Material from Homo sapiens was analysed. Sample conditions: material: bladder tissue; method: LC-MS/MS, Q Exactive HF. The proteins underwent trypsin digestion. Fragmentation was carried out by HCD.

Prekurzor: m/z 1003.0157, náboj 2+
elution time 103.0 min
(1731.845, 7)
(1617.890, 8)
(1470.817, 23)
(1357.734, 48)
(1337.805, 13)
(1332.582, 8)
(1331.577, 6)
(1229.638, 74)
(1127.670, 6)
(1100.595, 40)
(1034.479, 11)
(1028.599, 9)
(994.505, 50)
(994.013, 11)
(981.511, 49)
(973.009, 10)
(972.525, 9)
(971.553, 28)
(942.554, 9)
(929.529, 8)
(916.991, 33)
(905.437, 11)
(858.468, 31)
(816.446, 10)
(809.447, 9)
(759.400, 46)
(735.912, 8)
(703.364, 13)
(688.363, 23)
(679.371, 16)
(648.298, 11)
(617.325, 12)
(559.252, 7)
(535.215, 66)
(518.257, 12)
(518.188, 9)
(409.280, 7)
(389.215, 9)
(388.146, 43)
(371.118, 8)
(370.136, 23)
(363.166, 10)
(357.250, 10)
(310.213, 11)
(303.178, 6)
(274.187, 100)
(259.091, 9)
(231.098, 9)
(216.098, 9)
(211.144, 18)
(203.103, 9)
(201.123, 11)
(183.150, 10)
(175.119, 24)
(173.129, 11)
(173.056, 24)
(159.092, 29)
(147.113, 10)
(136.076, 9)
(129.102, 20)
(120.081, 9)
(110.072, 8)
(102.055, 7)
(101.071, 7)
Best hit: [+43.0058]-ESQFLKEELVAAVEDVR (prob. 0.99)
PTMs: carbamylation on the N-terminus
Theoretical neutral mass: 2004.0164 Da
Error: +0.2 ppm
Bond coverage: 15 of 16
Protein's organism: Homo sapiens
Order taken from the database: S2-Q3
Fragment matches: y1 at 175.119, y2 at 274.187, y3 at 389.215, y4 at 518.257, y5 at 617.325, y6 at 688.363, y7 at 759.400, y8 at 858.468, y9 at 971.553, y10 at 1100.595, y11 at 1229.638, y12 at 1357.734, y12++ at 679.371, y13 at 1470.817, y13++ at 735.912, y14 at 1617.890, y14++ at 809.447, y16++ at 916.991, b1 at 173.056, b3 at 388.146, b4 at 535.215, b5 at 648.298, b7 at 905.437, b8 at 1034.479, b15 at 1731.845, b3-H2O at 370.136, b3-NH3 at 371.118, b4-NH3 at 518.188, prec-H2O++ at 994.013, prec-NH3++ at 994.505, internal SQ at 216.098, internal EE-CO at 231.098, internal EE at 259.091, internal SQF at 363.166, Imm-Q at 101.071, Imm-E at 102.055, Imm-F at 120.081